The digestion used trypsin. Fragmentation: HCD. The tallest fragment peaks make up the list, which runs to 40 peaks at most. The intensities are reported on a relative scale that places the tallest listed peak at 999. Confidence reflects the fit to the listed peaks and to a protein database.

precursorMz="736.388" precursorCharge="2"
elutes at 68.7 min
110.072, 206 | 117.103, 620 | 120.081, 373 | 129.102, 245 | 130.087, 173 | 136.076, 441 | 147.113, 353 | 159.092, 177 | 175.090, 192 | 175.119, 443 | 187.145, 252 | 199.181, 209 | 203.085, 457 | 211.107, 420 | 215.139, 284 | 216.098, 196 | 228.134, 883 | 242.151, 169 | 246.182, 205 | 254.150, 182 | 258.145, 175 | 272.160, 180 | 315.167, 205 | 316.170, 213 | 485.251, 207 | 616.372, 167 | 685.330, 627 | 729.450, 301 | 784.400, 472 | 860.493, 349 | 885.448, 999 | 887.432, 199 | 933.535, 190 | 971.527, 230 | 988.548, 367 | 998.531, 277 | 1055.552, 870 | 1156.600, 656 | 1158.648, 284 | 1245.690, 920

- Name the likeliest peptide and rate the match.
  VCLTGLTVAEYFR - 99%

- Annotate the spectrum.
  120.081: immonium F; 136.076: immonium Y; 175.090: a(2)+; 175.119: y(1)+; 187.145: int LT-CO; 203.085: b(2)+; 215.139: int LT; 254.150: int LTG-H2O; 272.160: int LTG; 316.170: b(3)+; 485.251: y(3)+; 685.330: y(5)+; 784.400: y(6)+; 885.448: y(7)+; 998.531: y(8)+; 1055.552: y(9)+; 1156.600: y(10)+

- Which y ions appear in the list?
  y1, y3, y5, y6, y7, y8, y9 and y10.

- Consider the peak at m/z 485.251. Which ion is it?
  Assignment for m/z 485.251: y(3)+, i.e. the last 3 residues (YFR), charge 1+.

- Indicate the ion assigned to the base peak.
  That's y(7)+ at m/z 885.448, in other words the last 7 residues (TVAEYFR), charge 1+.

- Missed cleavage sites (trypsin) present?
  It has none.